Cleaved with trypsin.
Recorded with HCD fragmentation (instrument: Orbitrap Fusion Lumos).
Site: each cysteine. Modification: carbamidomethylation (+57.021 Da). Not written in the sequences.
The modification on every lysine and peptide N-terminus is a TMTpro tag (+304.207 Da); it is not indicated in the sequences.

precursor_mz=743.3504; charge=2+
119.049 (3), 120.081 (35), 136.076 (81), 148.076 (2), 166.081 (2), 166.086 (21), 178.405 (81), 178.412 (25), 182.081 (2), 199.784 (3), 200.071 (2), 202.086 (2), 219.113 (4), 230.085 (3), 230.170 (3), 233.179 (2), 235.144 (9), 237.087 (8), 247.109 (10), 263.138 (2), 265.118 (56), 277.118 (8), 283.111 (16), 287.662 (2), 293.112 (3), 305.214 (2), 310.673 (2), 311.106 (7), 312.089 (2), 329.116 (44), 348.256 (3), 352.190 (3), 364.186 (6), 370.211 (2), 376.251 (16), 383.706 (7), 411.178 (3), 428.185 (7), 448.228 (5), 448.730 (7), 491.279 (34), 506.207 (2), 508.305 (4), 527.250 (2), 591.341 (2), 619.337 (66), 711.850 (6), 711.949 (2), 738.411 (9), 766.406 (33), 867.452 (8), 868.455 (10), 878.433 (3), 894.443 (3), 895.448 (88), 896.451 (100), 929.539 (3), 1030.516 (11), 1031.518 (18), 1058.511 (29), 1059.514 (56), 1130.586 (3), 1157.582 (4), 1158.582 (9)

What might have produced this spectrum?
- ADQFEYVM[Oxidation]Y | 0.99

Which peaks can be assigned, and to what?
- imm(F), 120.081
- imm(Y), 136.076
- y1, 182.081
- int. YV-CO, 235.144
- int. VM[Oxidation], 247.109
- int. YV, 263.138
- y2-CH4SO, 265.118
- int. FE, 277.118
- int. EY, 293.112
- whole tag, 305.214
- y2-H2O, 311.106
- y2, 329.116
- a1, 348.256
- y3-CH4SO, 364.186
- b1, 376.251
- y3, 428.185
- b2, 491.279
- y4-CH4SO, 527.250
- a3, 591.341
- b3, 619.337
- a4, 738.411
- b4, 766.406
- a5, 867.452
- b5, 895.448
- b5 iso1, 896.451
- a6, 1030.516
- b6, 1058.511
- b7, 1157.582

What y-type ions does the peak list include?
y1, y2 and y3.